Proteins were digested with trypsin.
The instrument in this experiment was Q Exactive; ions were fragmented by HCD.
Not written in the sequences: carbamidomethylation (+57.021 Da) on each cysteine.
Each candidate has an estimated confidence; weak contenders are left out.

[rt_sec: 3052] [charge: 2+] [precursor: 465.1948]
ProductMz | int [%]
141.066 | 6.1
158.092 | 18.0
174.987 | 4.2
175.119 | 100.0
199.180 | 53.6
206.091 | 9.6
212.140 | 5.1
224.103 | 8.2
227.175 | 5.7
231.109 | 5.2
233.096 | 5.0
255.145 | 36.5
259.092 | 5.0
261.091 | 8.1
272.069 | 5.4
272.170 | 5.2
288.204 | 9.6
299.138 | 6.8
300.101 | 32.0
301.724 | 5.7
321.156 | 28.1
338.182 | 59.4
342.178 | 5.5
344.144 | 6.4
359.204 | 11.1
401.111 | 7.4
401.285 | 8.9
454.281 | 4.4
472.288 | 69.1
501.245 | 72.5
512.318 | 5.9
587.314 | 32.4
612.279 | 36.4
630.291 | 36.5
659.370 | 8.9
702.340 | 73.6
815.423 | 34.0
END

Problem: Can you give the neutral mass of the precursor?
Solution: 928.375 Da, which is the difference m/z − 1.00728 multiplied by 2.

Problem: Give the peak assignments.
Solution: {"a2": 141.07, "y1-17": 158.09, "y1": 175.12, "internal ME-28": 233.10, "internal ME": 261.09, "b3": 300.10, "y2-17": 321.16, "y2": 338.18, "y3": 501.25, "y4-18": 612.28, "y4": 630.29}

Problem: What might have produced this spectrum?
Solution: (-17.03)-QGMEYYR 98%

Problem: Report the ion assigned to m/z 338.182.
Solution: m/z 338.182 is due to y2, that is, the last 2 residues (YR), charge 1+.

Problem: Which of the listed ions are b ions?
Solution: b3.

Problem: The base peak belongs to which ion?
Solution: m/z 175.119 = y1; the last residue (R), charge 1+.

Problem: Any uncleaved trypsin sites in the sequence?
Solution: Zero.